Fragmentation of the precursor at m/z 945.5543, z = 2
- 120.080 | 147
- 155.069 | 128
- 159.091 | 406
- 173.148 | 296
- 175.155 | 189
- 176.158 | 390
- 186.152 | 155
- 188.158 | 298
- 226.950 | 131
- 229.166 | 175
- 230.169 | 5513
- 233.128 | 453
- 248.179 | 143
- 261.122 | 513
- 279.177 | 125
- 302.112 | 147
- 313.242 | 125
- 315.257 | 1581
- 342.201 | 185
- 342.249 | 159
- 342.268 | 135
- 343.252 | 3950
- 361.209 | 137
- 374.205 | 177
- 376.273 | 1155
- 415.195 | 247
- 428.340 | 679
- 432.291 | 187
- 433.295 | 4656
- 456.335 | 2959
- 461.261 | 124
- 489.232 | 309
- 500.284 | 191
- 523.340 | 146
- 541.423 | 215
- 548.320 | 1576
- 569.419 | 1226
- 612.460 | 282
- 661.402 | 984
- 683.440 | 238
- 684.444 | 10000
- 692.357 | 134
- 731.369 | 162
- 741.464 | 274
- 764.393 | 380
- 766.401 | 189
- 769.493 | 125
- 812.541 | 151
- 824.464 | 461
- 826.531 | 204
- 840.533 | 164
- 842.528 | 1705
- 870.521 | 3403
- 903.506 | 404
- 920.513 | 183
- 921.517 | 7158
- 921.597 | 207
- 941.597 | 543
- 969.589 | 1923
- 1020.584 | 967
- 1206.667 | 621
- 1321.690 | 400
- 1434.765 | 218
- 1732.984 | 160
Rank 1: (+229.16)-LILDWVPYIN(+0.98)GK(+229.16)
Est. probability: 99%
Molecular formula: C86[13C]8H146N16[15N]2O22; Calculated monoisotopic mass: 1889.1068 Da; Error: -6.8 ppm; Matched intensity: 89%; Bonds covered: 11 of 11; Neutral mass: 1889.094 Da; Stretches of unproven order: none
Peak annotations:
immonium W	159.091
tag ion	230.169
internal-PY-CO	233.128
internal-PY	261.122
internal-DW	302.112
a1	315.257
internal-ILD	342.201
b1	343.252
internal-PYI	374.205
y1	376.273
internal-LDW	415.195
a2	428.340
y2	433.295
b2	456.335
y6++	461.261
internal-PYIN(+0.98)	489.232
a3	541.423
y3	548.320
b3	569.419
y4	661.402
b4	684.444
y5	824.464
a5	842.528
b5	870.521
y6	921.517
a6	941.597
b6	969.589
y7	1020.584
y8	1206.667
y9	1321.690
y10	1434.765

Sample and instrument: Digestion was done with trypsin. The technique used to fragment the peptides was HCD.